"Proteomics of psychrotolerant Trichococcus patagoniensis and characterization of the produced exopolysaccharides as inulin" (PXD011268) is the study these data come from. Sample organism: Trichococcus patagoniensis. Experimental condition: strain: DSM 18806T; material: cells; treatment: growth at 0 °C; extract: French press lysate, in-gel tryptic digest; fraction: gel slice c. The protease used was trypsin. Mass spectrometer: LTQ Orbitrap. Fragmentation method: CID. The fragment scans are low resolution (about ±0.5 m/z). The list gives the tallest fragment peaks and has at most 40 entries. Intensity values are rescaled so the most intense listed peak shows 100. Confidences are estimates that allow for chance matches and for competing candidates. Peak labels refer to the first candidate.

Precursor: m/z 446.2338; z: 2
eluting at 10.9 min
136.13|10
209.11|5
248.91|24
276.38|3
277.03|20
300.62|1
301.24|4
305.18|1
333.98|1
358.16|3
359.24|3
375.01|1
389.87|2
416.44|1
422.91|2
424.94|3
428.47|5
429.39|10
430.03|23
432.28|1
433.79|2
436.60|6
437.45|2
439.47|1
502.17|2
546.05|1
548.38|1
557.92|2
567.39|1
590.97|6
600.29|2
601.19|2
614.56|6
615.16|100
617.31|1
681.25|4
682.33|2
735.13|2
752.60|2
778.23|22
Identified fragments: y3+ +PGK = 301.24; y4+ +E = 430.03; y6+ +GQ = 615.16; y7+ +Y = 778.23; b2+ +IY = 277.03; b5+ +GQE = 590.97; a2+ = 248.91; immonium Y = 136.13
ID: IYGQEPGK (prob. 99%)
Elemental formula: C40H62N10O13
Calculated mass: 890.4498 Da
Precursor error: +3.7 ppm
Bonds covered: 4 of 7
Protein match: Zinc transport system ATP-binding protein (C8U37_10215, A0A2T5IQ06)
Residues: 64-71
Measured neutral mass: 890.453 Da
Order not fixed by the main ion series: G3-Q4, P6-K8